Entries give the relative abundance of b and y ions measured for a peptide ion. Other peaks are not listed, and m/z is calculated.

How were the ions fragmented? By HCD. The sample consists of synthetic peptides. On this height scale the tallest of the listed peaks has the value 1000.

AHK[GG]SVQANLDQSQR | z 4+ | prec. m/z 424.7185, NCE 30
m/z 175.119, Int. 300 "y1" / m/z 209.103, Int. 290 "b2" / m/z 259.638, Int. 50 "y4²⁺" /
m/z 303.178, Int. 320 "y2" / m/z 319.174, Int. 130 "b5²⁺" / m/z 383.204, Int. 210 "b6²⁺" /
m/z 390.210, Int. 1000 "y3" / m/z 418.722, Int. 220 "b7²⁺" / m/z 451.241, Int. 80 "b3" /
m/z 475.744, Int. 250 "b8²⁺" / m/z 518.268, Int. 820 "y4" / m/z 532.286, Int. 120 "b9²⁺" /
m/z 538.273, Int. 90 "b4" / m/z 589.799, Int. 50 "b10²⁺" / m/z 633.295, Int. 340 "y5" /
m/z 637.342, Int. 90 "b5" / m/z 746.379, Int. 50 "y6" / m/z 765.400, Int. 130 "b6" /
m/z 836.437, Int. 150 "b7" / m/z 950.480, Int. 60 "b8"

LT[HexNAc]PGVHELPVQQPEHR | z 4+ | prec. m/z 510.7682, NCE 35
m/z 175.119, Int. 160 "y1" / m/z 269.640, Int. 180 "y4²⁺" / m/z 312.178, Int. 330 "y2" /
m/z 397.699, Int. 10 "y6²⁺" / m/z 441.220, Int. 80 "y3" / m/z 495.759, Int. 100 "y8²⁺" /
m/z 538.273, Int. 1000 "y4" / m/z 541.618, Int. 90 "y14³⁺" / m/z 552.301, Int. 10 "y9²⁺" /
m/z 666.332, Int. 280 "y5" / m/z 685.352, Int. 130 "y11²⁺" / m/z 763.397, Int. 10 "y13²⁺" /
m/z 794.390, Int. 280 "y6" / m/z 811.924, Int. 300 "y14²⁺" / m/z 893.459, Int. 70 "y7" /
m/z 990.512, Int. 460 "y8" / m/z 1103.596, Int. 130 "y9" / m/z 1232.638, Int. 90 "y10"

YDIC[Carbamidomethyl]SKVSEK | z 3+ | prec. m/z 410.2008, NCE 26
m/z 147.113, Int. 123 "y1" / m/z 276.155, Int. 25 "y2" / m/z 279.098, Int. 123 "b2" /
m/z 339.195, Int. 25 "y6²⁺" / m/z 363.187, Int. 111 "y3" / m/z 419.210, Int. 494 "y7²⁺" /
m/z 462.256, Int. 99 "y4" / m/z 475.752, Int. 543 "y8²⁺" / m/z 533.266, Int. 1000 "y9²⁺" /
m/z 590.351, Int. 49 "y5" / m/z 677.383, Int. 259 "y6" / m/z 837.413, Int. 432 "y7"

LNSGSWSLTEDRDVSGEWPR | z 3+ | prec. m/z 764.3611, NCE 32
m/z 175.119, Int. 60 "y1" / m/z 228.134, Int. 270 "b2" / m/z 272.172, Int. 50 "y2" /
m/z 315.166, Int. 70 "b3" / m/z 458.251, Int. 130 "y3" / m/z 551.275, Int. 190 "y9²⁺" /
m/z 608.789, Int. 130 "y10²⁺" / m/z 644.315, Int. 50 "y5" / m/z 673.310, Int. 80 "y11²⁺" /
m/z 723.834, Int. 240 "y12²⁺" / m/z 731.347, Int. 60 "y6" / m/z 780.376, Int. 170 "y13²⁺" /
m/z 780.868, Int. 180 "b14²⁺" / m/z 823.892, Int. 600 "y14²⁺" / m/z 824.384, Int. 500 "b15²⁺" /
m/z 830.416, Int. 90 "y7" / m/z 916.932, Int. 450 "y15²⁺" / m/z 917.416, Int. 430 "b17²⁺" /
m/z 960.448, Int. 240 "y16²⁺" / m/z 988.958, Int. 470 "y17²⁺" / m/z 1032.474, Int. 1000 "y18²⁺" /
m/z 1089.496, Int. 270 "y19²⁺"

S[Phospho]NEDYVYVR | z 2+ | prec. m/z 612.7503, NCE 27
m/z 175.119, Int. 260 "y1" / m/z 274.187, Int. 210 "y2" / m/z 282.049, Int. 60 "b2" /
m/z 437.251, Int. 1000 "y3" / m/z 526.118, Int. 20 "b4" / m/z 536.319, Int. 780 "y4" /
m/z 699.382, Int. 750 "y5" / m/z 814.409, Int. 940 "y6" / m/z 943.452, Int. 270 "y7" /
m/z 1057.495, Int. 40 "y8"

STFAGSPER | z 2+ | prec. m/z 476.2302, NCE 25
m/z 175.119, Int. 30 "y1" / m/z 189.087, Int. 280 "b2" / m/z 336.155, Int. 170 "b3" /
m/z 382.190, Int. 390 "y7²⁺" / m/z 401.214, Int. 160 "y3" / m/z 407.193, Int. 100 "b4" /
m/z 432.714, Int. 20 "y8²⁺" / m/z 488.246, Int. 120 "y4" / m/z 545.268, Int. 1000 "y5" /
m/z 616.305, Int. 710 "y6" / m/z 763.373, Int. 510 "y7"

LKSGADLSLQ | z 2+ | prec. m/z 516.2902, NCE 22
m/z 147.076, Int. 970 "y1" / m/z 242.186, Int. 160 "b2" / m/z 260.160, Int. 240 "y2" /
m/z 347.193, Int. 110 "y3" / m/z 386.714, Int. 30 "b8²⁺" / m/z 443.256, Int. 40 "b9²⁺" /
m/z 457.277, Int. 40 "b5" / m/z 460.277, Int. 40 "y4" / m/z 572.304, Int. 70 "b6" /
m/z 575.304, Int. 30 "y5" / m/z 685.388, Int. 210 "b7" / m/z 772.420, Int. 340 "b8" /
m/z 790.394, Int. 200 "y8" / m/z 885.504, Int. 1000 "b9" / m/z 918.489, Int. 50 "y9"

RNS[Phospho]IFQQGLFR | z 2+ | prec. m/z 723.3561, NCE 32
m/z 175.119, Int. 590 "y1" / m/z 271.151, Int. 440 "b2" / m/z 322.187, Int. 110 "y2" /
m/z 438.150, Int. 120 "b3" / m/z 492.293, Int. 210 "y4" / m/z 506.224, Int. 60 "b8²⁺" /
m/z 620.352, Int. 220 "y5" / m/z 698.302, Int. 140 "b5" / m/z 748.410, Int. 300 "y6" /
m/z 826.361, Int. 140 "b6" / m/z 895.478, Int. 800 "y7" / m/z 954.419, Int. 110 "b7" /
m/z 1008.562, Int. 1000 "y8" / m/z 1011.441, Int. 90 "b8" / m/z 1124.525, Int. 160 "b9" /
m/z 1175.561, Int. 200 "y9" / m/z 1271.593, Int. 80 "b10"

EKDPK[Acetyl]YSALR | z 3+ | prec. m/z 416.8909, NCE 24
m/z 175.119, Int. 100 "y1" / m/z 223.640, Int. 60 "y4²⁺" / m/z 288.203, Int. 120 "y2" /
m/z 305.171, Int. 70 "y5²⁺" / m/z 359.240, Int. 260 "y3" / m/z 373.172, Int. 170 "b3" /
m/z 438.751, Int. 370 "y7²⁺" / m/z 446.272, Int. 940 "y4" / m/z 560.311, Int. 20 "y9²⁺" /
m/z 609.336, Int. 1000 "y5" / m/z 640.330, Int. 80 "b5" / m/z 779.441, Int. 20 "y6"

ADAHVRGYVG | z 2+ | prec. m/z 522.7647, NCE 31
m/z 175.108, Int. 200 "y2" / m/z 187.071, Int. 270 "b2" / m/z 258.108, Int. 80 "b3" /
m/z 354.183, Int. 50 "b7²⁺" / m/z 394.214, Int. 710 "y7²⁺" / m/z 395.167, Int. 210 "b4" /
m/z 429.733, Int. 890 "y8²⁺" / m/z 435.714, Int. 1000 "b8²⁺" / m/z 485.249, Int. 670 "b9²⁺" /
m/z 487.246, Int. 280 "y9²⁺" / m/z 494.236, Int. 90 "b5" / m/z 551.294, Int. 280 "y5" /
m/z 650.362, Int. 620 "y6" / m/z 707.358, Int. 60 "b7" / m/z 787.421, Int. 230 "y7" /
m/z 858.458, Int. 170 "y8" / m/z 870.422, Int. 360 "b8"

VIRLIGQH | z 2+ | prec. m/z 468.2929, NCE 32
m/z 156.077, Int. 1000 "y1" / m/z 213.160, Int. 20 "b2" / m/z 341.157, Int. 40 "y3" /
m/z 369.261, Int. 80 "b3" / m/z 418.759, Int. 30 "y7²⁺" / m/z 454.241, Int. 30 "y4" /
m/z 482.345, Int. 50 "b4" / m/z 595.429, Int. 90 "b5" / m/z 652.450, Int. 140 "b6" /
m/z 723.426, Int. 50 "y6" / m/z 780.509, Int. 480 "b7"

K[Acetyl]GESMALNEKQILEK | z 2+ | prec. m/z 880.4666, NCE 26
m/z 147.113, Int. 220 "y1" / m/z 228.134, Int. 540 "b2" / m/z 276.155, Int. 450 "y2" /
m/z 357.177, Int. 770 "b3" / m/z 389.239, Int. 600 "y3" / m/z 444.209, Int. 170 "b4" /
m/z 502.324, Int. 440 "y4" / m/z 630.382, Int. 120 "y5" / m/z 646.286, Int. 160 "b6" /
m/z 686.350, Int. 170 "b12²⁺" / m/z 702.382, Int. 460 "y12²⁺" / m/z 766.903, Int. 400 "y13²⁺" /
m/z 795.414, Int. 170 "y14²⁺" / m/z 807.414, Int. 200 "b14²⁺" / m/z 887.520, Int. 210 "y7" /
m/z 1001.563, Int. 900 "y8" / m/z 1114.647, Int. 630 "y9" / m/z 1130.551, Int. 160 "b10" /
m/z 1185.684, Int. 1000 "y10" / m/z 1258.610, Int. 210 "b11" / m/z 1316.724, Int. 200 "y11" /
m/z 1371.694, Int. 390 "b12" / m/z 1403.756, Int. 530 "y12" / m/z 1484.778, Int. 430 "b13" /
m/z 1613.820, Int. 170 "b14"

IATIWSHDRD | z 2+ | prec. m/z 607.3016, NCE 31
m/z 185.128, Int. 210 "b2" / m/z 286.176, Int. 110 "b3" / m/z 290.146, Int. 30 "y2" /
m/z 399.260, Int. 90 "b4" / m/z 405.173, Int. 30 "y3" / m/z 408.175, Int. 80 "y6²⁺" /
m/z 464.717, Int. 40 "y7²⁺" / m/z 515.241, Int. 80 "y8²⁺" / m/z 542.232, Int. 40 "y4" /
m/z 550.760, Int. 80 "y9²⁺" / m/z 629.264, Int. 140 "y5" / m/z 815.343, Int. 1000 "y6" /
m/z 928.427, Int. 60 "y7" / m/z 1029.475, Int. 70 "y8" / m/z 1100.512, Int. 30 "y9"

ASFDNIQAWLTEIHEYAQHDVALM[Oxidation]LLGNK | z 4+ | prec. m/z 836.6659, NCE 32
m/z 131.081, Int. 688 "y2²⁺" / m/z 147.113, Int. 351 "y1" / m/z 159.076, Int. 909 "b2" /
m/z 261.156, Int. 338 "y2" / m/z 306.145, Int. 78 "b3" / m/z 318.177, Int. 1000 "y3" /
m/z 421.172, Int. 442 "b4" / m/z 431.261, Int. 468 "y4" / m/z 535.215, Int. 351 "b5" /
m/z 544.345, Int. 338 "y5" / m/z 613.832, Int. 455 "y11²⁺" / m/z 618.977, Int. 52 "y16³⁺" /
m/z 648.299, Int. 390 "b6" / m/z 656.672, Int. 52 "y17³⁺" / m/z 677.861, Int. 39 "y12²⁺" /
m/z 691.381, Int. 312 "y6" / m/z 733.369, Int. 286 "y19³⁺" / m/z 771.063, Int. 312 "y20³⁺" /
m/z 776.357, Int. 65 "b7" / m/z 794.911, Int. 195 "y14²⁺" / m/z 804.465, Int. 338 "y7" /
m/z 833.090, Int. 286 "y21³⁺" / m/z 847.394, Int. 169 "b8" / m/z 856.769, Int. 468 "y22³⁺" /
m/z 859.433, Int. 247 "y15²⁺" / m/z 875.502, Int. 468 "y8" / m/z 899.455, Int. 403 "y23³⁺" /
m/z 927.962, Int. 610 "y16²⁺" / m/z 937.150, Int. 91 "y24³⁺" / m/z 974.570, Int. 351 "y9" /
m/z 975.164, Int. 52 "y25³⁺" / m/z 984.504, Int. 325 "y17²⁺" / m/z 1013.506, Int. 169 "y26³⁺" /
m/z 1049.025, Int. 260 "y18²⁺" / m/z 1062.529, Int. 52 "y27³⁺" / m/z 1089.597, Int. 312 "y10" /
m/z 1091.540, Int. 260 "y28³⁺" / m/z 1099.549, Int. 922 "y19²⁺" / m/z 1156.091, Int. 662 "y20²⁺" /
m/z 1226.656, Int. 182 "y11" / m/z 1247.605, Int. 52 "b11" / m/z 1249.131, Int. 468 "y21²⁺" /
m/z 1284.649, Int. 390 "y22²⁺" / m/z 1348.679, Int. 234 "y23²⁺" / m/z 1354.715, Int. 78 "y12" /
m/z 1425.752, Int. 91 "y13" / m/z 1588.815, Int. 91 "y14" / m/z 1717.858, Int. 39 "y15"